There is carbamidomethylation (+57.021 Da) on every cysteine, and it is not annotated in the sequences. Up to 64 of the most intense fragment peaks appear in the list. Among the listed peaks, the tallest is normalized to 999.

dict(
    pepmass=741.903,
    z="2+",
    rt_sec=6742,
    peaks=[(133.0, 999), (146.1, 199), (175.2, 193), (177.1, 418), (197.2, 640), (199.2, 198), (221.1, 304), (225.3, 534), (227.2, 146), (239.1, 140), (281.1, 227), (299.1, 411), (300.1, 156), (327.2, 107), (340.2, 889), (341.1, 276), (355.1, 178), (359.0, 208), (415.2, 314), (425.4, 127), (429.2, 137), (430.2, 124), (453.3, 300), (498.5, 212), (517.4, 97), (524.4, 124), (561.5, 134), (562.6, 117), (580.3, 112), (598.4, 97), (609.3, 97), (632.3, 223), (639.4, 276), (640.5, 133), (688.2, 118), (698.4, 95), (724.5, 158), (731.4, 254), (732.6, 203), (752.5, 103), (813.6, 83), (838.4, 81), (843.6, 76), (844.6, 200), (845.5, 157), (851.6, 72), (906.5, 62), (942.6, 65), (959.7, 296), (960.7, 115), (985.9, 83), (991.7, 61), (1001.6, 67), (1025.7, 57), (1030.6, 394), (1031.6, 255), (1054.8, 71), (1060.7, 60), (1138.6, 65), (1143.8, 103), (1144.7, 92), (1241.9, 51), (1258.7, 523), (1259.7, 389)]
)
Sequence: [Delta:H(2)C(2)]-VVDLADIVANNWK
Estimated confidence: 85%
Theoretical neutral mass: 1481.7878 Da; Matched intensity: 49%; Cleavages seen: 8 of 12; Residues the ladder does not order: V1-V2, N10-K13
Marked peaks:
197.2 → a2
225.3 → b2
340.2 → b3
425.4 → a4
429.2 → y3-H2O
453.3 → b4
524.4 → b5
561.5 → y4
632.3 → y5
639.4 → b6
640.5 → b6 M+1
724.5 → a7
731.4 → y6
752.5 → b7
844.6 → y7
851.6 → b8
942.6 → y8-NH3
959.7 → y8
960.7 → y8 M+1
1030.6 → y9
1031.6 → y9 M+1
1143.8 → y10
1144.7 → y10 M+1
1258.7 → y11
1259.7 → y11 M+1

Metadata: The origin of the sample is Arabidopsis thaliana. Affinity purification-mass spectrometry was used to identify proteins interacting with the Arabidopsis histone H3K4 methyltransferase SDG2 and the COMPASS-like subunit S2Lb. Immunoprecipitates from myc-SDG2 and S2Lb-GFP expressing seedlings were compared with wild-type seedling controls across biological replicates. Recorded for this sample: material: seedlings; time: 10 days old. Proteins were subjected to digestion with trypsin. The instrument in this experiment was Orbitrap Fusion. The fragment scans are low resolution (about ±0.5 m/z).